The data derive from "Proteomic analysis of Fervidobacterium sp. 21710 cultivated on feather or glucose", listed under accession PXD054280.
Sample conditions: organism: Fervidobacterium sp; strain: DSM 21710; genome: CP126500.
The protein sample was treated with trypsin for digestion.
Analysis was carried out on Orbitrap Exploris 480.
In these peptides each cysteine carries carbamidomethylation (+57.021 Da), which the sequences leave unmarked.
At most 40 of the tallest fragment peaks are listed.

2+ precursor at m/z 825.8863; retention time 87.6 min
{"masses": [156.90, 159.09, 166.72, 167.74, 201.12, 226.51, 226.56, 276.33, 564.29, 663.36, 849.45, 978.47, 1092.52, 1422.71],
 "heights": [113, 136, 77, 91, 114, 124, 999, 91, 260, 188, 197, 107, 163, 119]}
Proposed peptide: EVSGWNEWVGAFNR (fairly confident)
Chemical formula: C75H103N21O22
Precursor error: -0.4 ppm
Intensity explained: 35%
Backbone bonds with an ion: 4 of 13
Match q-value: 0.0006
Order not shown by the fragments: E1-W5, E7-W8, G10-R14
Ion assignments:
W immonium: 159.09
a2: 201.12
y5: 564.29
y6: 663.36
y8: 978.47
y9: 1092.52